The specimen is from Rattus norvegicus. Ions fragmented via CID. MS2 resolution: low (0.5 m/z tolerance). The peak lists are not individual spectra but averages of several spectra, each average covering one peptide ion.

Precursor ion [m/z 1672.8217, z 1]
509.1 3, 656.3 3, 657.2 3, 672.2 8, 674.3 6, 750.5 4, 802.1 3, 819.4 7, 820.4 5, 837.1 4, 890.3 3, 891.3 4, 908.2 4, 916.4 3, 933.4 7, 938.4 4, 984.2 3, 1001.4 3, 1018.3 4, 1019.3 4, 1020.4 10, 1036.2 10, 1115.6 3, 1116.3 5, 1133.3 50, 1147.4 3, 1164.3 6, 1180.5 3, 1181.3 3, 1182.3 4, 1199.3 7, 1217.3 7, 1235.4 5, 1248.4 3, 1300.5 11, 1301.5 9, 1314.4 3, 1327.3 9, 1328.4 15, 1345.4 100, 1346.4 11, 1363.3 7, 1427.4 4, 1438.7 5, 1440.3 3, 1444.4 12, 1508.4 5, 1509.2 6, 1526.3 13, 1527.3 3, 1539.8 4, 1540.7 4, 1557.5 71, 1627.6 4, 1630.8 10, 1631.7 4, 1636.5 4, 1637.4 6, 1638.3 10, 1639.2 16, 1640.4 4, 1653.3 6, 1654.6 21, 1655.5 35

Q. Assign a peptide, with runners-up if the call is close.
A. DLVPDLSNFYAQYK [0.99]

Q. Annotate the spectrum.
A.
| m/z | ion |
|---|---|
| 1020.4 | y(8) |
| 1133.3 | y(9) |
| 1327.3 | y(11)-H2O |
| 1328.4 | y(11)-NH3 |
| 1345.4 | y(11) or b(12)-H2O |
| 1444.4 | y(12) |
| 1526.3 | b(13) |
| 1527.3 | b(13) isotope |
| 1557.5 | y(13) |
| 1654.6 | parent-H2O |
| 1655.5 | parent-NH3 |

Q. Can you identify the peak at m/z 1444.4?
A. Assignment for m/z 1444.4: y(12), i.e. the last 12 residues (VPDLSNFYAQYK), charge 1+.

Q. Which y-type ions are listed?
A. y8, y9, y12 and y13.

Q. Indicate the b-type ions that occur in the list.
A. b13.

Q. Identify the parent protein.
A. Succinate dehydrogenase [ubiquinone] iron-sulfur subunit, mitochondrial (Sdhb, P21913), residues 140 to 153.